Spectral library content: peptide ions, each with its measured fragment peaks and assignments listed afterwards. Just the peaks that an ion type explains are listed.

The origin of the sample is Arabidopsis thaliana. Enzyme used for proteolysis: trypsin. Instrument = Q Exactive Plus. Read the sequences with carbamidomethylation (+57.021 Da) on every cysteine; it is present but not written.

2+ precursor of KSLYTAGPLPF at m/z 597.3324
BEGIN PEAKS
84.081[11] imm. K-NH3
86.097[25] imm. L/I
120.081[7] imm. F
136.075[7] imm. Y
155.081[1] internal-GP
173.092[1] internal-TA
173.128[4] internal-SL-CO
183.149[1] internal-PL-CO
201.123[3] internal-SL
211.143[1] internal-PL
226.118[1] internal-AGP
263.138[100] y2
311.207[2] b3-H2O
339.201[2] internal-AGPL
464.286[1] a4
492.278[2] b4
575.317[2] b5-H2O
593.332[1] b5
646.351[2] b6-H2O
664.362[2] b6
703.382[1] b7-H2O
721.389[10] b7
818.431[3] b8
903.529[9] a9
913.514[5] b9-H2O
931.523[20] b9
END PEAKS
Certainty: secure

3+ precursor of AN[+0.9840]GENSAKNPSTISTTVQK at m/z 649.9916
BEGIN PEAKS
147.113[11] y1
157.097[7] internal-PS-CO
159.077[5] a2
167.082[7] internal-PS-H2O
185.092[7] internal-PS
187.071[22] b2
200.139[6] internal-AK
201.124[4] internal-IS
202.082[6] internal-NS
212.103[4] internal-NP
244.093[9] b3
257.161[13] y2-H2O
258.145[17] y2-NH3
268.129[5] internal-PST-H2O
275.171[22] y2
286.140[5] internal-PST
302.099[14] internal-N[+0.9840]GE
345.141[7] a4
355.124[7] b4-H2O
373.135[10] b4
374.241[13] y3
401.214[7] internal-NSAK
430.250[4] y8-H2O²⁺
435.687[4] b9-NH3²⁺
459.184[4] a5
475.288[15] y4
484.209[6] b10-NH3²⁺
486.255[4] internal-PSTIS
487.181[5] b5
527.232[4] b11-H2O²⁺
527.729[5] b11-NH3²⁺
531.296[10] y10²⁺
536.238[5] b11²⁺
556.202[6] b6-H2O
557.189[5] b6-NH3
574.211[7] b6
576.336[23] y5
577.759[9] b12-H2O²⁺
645.255[5] b7
652.370[4] y12²⁺
663.367[100] y6
731.398[5] y14²⁺
773.334[12] b8
776.452[45] y7
779.903[5] y15-NH3²⁺
788.421[8] y15²⁺
869.370[18] b9-H2O
870.368[18] b9-NH3
877.498[65] y8
881.444[9] y17²⁺
887.385[26] b9
938.963[6] y18²⁺
964.530[17] y9
1061.584[33] y10
1154.509[4] b12-H2O
1172.521[6] b12
1175.624[12] y11
END PEAKS
Certainty: secure

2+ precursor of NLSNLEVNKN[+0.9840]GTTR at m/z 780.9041
BEGIN PEAKS
175.120[42] y1
200.140[100] a2
228.135[91] b2
297.155[20] b3-H2O
315.166[29] b3
434.237[95] y4
525.271[14] b5-NH3
549.264[64] y5
623.822[21] y11²⁺
667.339[45] y12²⁺
772.392[34] parent-NH3²⁺
791.401[55] y7
890.470[48] y8
1019.512[67] y9
1246.639[43] y11
1333.676[56] y12
END PEAKS
Certainty: secure